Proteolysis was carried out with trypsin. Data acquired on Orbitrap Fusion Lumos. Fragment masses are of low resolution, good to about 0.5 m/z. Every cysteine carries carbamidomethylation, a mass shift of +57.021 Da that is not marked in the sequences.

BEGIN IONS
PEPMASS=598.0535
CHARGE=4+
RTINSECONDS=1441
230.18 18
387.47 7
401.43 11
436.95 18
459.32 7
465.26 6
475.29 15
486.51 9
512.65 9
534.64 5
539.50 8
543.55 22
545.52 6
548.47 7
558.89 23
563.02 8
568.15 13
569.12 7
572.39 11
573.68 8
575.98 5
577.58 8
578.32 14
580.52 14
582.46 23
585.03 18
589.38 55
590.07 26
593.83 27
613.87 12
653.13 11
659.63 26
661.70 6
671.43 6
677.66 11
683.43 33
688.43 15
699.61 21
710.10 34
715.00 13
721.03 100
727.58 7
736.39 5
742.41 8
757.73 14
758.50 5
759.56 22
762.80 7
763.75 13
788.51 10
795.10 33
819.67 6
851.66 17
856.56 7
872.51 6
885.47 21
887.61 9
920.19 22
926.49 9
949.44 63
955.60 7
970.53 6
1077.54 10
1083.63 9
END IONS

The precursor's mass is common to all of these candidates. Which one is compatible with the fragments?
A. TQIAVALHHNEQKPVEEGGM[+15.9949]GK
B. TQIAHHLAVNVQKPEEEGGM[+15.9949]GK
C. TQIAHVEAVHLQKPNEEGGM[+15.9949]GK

B - TQIAHHLAVNVQKPEEEGGM[+15.9949]GK. A count of matched b and y ions gives 14 for A, 26 for B and 14 for C.

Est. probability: 0.99
Interpreted peaks: 230.18 b2, 401.43 b7++, 436.95 b8++, 465.26 y5, 486.51 b9++, 539.50 y10++, 543.55 b10++, 568.15 y16+++, 613.87 y17+++, 653.13 y12++, 659.63 y18+++, 671.43 b6-NH3, 683.43 y19+++, 688.43 b6, 710.10 y13++, 721.03 b13++ or y20+++, 759.56 y14++, 763.75 y21+++, 795.10 y15++, 851.66 y16++, 872.51 b8, 920.19 y17++, 949.44 y9, 1077.54 y10